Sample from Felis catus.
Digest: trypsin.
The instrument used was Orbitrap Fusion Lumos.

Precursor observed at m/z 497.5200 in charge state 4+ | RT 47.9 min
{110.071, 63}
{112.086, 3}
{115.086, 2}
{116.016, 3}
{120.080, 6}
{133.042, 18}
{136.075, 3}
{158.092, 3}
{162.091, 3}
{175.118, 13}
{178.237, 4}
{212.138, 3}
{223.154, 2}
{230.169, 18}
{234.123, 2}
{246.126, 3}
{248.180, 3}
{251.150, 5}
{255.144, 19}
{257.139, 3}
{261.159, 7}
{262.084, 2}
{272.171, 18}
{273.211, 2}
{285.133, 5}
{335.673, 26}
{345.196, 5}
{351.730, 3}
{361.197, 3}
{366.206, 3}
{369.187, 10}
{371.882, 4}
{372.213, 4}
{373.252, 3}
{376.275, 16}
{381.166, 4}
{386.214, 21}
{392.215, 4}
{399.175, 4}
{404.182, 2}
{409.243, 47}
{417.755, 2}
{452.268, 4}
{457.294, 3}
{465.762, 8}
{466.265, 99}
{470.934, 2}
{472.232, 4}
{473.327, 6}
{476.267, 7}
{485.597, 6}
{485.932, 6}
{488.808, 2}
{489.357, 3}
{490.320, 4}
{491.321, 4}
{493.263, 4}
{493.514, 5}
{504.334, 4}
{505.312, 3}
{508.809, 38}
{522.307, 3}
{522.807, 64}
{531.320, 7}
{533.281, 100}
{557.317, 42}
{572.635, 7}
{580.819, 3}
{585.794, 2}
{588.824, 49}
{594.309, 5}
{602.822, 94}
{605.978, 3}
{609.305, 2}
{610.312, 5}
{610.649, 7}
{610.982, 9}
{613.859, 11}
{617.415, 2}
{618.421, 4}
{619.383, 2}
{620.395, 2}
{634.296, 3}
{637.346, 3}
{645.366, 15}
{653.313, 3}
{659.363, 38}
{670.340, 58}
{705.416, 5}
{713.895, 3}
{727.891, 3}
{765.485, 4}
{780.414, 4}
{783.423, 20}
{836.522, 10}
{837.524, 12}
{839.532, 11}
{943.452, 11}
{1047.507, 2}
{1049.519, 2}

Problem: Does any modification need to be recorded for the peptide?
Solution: Yes. Modification list: a TMT 6/10/11-plex tag on the N-terminus, a TMT 6/10/11-plex tag on K2 and carbamidomethylation on C6.

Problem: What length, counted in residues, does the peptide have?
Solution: Peptide length = 12 residues.

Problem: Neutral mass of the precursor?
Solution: The m/z less the proton mass (1.00728), all multiplied by 4, is 1986.051 Da.

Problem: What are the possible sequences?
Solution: [+229.1629]-DK[+229.1629]DNLC[+57.0215]LHFNPR (0.99)

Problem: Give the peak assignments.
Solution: Imm-H at 110.07, Imm-R-NH3 at 112.09, Imm-F at 120.08, Imm-C(cam) at 133.04, y1-NH3 at 158.09, y1 at 175.12, LH-CO internal at 223.15, cleaved tag at 230.17, LH internal at 251.15, y2-NH3 at 255.14, HF-CO internal at 257.14, y2 at 272.17, HF internal at 285.13, y5++ at 335.67, b1 at 345.20, b2++ at 351.73, y3-NH3 at 369.19, y3 at 386.21, y6++ at 392.22, HFN internal at 399.18, b3++ at 409.24, b4++ at 466.27, y7++ at 472.23, b8+++ at 485.60, b8+++ isotope at 485.93, parent-NH3++++ at 493.26, parent-NH3++++ isotope at 493.51, b5++ at 522.81, y4 at 533.28, b10+++ at 572.64, y9++ at 585.79, b6-NH3++ at 594.31, b6++ at 602.82, y10-H2O++ at 634.30, y5-NH3 at 653.31, b7++ at 659.36, y5 at 670.34, b8++ at 727.89, y6 at 783.42, y7 at 943.45